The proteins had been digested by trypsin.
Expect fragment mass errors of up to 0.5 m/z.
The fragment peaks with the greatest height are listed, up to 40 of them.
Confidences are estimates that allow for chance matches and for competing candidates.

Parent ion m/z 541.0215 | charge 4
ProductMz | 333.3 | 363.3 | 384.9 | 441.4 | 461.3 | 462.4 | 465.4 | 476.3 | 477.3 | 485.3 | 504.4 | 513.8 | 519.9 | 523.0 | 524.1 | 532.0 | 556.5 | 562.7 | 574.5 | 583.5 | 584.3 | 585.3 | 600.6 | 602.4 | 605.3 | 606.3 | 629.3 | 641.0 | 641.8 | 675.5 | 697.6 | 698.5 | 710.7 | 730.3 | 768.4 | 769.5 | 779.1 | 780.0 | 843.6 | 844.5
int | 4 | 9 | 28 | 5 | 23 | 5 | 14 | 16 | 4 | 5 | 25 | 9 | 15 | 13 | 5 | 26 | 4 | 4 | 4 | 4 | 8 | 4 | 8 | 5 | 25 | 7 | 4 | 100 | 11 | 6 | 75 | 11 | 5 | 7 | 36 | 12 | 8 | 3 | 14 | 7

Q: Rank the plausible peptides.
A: NKIEPGKPGDEDLYELSEK
Assignment confidence: high, 99%

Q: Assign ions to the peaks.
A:
363.3	y3
476.3	y4
605.3	y5
768.4	y6
441.4	y7++
485.3	b4
461.3	b9++
583.5	b11++
641.0	b12++
697.6	b13++
465.4	b13+++
779.1	b14++
519.9	b14+++
843.6	b15++
600.6	b16+++
477.3	y4 13C
606.3	y5 13C
769.5	y6 13C

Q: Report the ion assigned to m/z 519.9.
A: m/z 519.9 is identified as b14+++, representing the first 14 residues (NKIEPGKPGDEDLY), charge 3+.

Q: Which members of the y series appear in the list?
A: y3, y4, y5, y6 and y7.

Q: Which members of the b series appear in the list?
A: b4, b9, b11, b12, b13, b14, b15 and b16.